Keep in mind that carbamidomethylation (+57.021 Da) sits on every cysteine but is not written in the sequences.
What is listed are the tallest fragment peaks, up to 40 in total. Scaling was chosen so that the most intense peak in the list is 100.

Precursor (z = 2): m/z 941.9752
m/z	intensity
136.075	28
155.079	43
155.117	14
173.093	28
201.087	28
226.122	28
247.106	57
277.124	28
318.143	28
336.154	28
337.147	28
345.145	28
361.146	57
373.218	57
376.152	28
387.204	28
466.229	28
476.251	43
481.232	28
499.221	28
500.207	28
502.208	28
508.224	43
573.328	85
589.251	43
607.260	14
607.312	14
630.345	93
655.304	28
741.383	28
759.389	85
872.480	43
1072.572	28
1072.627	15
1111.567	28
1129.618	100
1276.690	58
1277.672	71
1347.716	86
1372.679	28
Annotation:
136.075: Imm-Y
173.093: a2
201.087: b2
318.143: ATY-H2O internal
336.154: ATY internal
573.328: y5
589.251: b6-H2O
630.345: y6
741.383: y7-H2O
759.389: y7
872.480: y8
1072.572: y10
1129.618: y11
1276.690: y12
1347.716: y13
Assignment: EAATYAFGSILEGPSLEK
Est. probability: 99%
Alternative assignments: none
Monoisotopic mass: 1881.9360 Da; Mass error: -0.1 ppm; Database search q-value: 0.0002; From protein: Importin subunit beta-1-like (LOC101514483, A0A1S2YFK5); Observed mass: 1881.936 Da; Order not shown by the fragments: E1-A2, A3-Y5, S9-I10, P14-K18

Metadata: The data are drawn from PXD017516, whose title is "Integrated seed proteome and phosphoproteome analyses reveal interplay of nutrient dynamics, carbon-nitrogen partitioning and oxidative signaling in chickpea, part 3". Sample species: Cicer arietinum. Phosphoproteome study of chickpea seeds across three sequential developmental phases (nutrient synthesis, accumulation and utilization), spanning the photoheterotrophic developing seed to mature and germinating seeds. TiO2-enriched phosphopeptides from each phase were analysed in triplicate. Recorded for this sample: material: seed; extract: TiO2 phosphopeptide enrichment. Digested with trypsin. Source instrument: TripleTOF 6600.